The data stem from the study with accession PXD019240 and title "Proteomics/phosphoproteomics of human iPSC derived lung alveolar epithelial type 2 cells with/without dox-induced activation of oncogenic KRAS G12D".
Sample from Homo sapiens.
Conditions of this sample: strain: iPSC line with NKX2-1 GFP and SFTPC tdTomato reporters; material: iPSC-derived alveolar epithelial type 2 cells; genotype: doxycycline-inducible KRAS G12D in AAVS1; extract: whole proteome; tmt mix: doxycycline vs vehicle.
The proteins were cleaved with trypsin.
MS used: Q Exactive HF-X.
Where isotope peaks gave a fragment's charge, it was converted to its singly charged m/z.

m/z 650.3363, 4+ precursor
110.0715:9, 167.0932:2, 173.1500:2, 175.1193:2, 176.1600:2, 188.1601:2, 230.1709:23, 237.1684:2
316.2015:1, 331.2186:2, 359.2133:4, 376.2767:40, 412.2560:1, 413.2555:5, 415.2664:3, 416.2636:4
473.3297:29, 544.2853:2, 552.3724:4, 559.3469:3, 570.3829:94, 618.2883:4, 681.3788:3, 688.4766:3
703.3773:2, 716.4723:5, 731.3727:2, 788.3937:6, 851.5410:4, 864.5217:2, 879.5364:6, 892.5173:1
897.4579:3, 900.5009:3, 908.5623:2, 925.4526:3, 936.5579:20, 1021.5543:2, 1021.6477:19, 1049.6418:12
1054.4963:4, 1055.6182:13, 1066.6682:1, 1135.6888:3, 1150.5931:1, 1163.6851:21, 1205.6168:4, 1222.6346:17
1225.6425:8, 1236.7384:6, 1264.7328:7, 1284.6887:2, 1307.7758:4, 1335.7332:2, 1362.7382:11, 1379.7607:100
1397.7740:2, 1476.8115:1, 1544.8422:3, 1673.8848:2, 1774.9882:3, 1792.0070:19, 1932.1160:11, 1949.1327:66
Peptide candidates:
1. [TMT6plex]-C[Carbamidomethyl]GNGLGHEFLNDGPK[TMT6plex]PGQSR 0.99
Modified residues: a TMT 6/10/11-plex tag on the N-terminus, carbamidomethylation on C1 and a TMT 6/10/11-plex tag on K15
Monoisotopic mass: 2597.3174 Da
Explained intensity: 29%
Stretches of unproven order: C1-G4, N11-D12, G13-K15, P16-S19
Fragment assignments:
110.0715: imm H
175.1193: y1
230.1709: tag ion
544.2853: y5
552.3724: int PK[TMT6plex]P
618.2883: b4
703.3773: a5
731.3727: b5
788.3937: b6
897.4579: y14-NH3²⁺
925.4526: b7
1054.4963: b8
1055.6182: y8
1284.6887: y10
1379.7607: y11-H2O
1397.7740: y11
1544.8422: y12
1673.8848: y13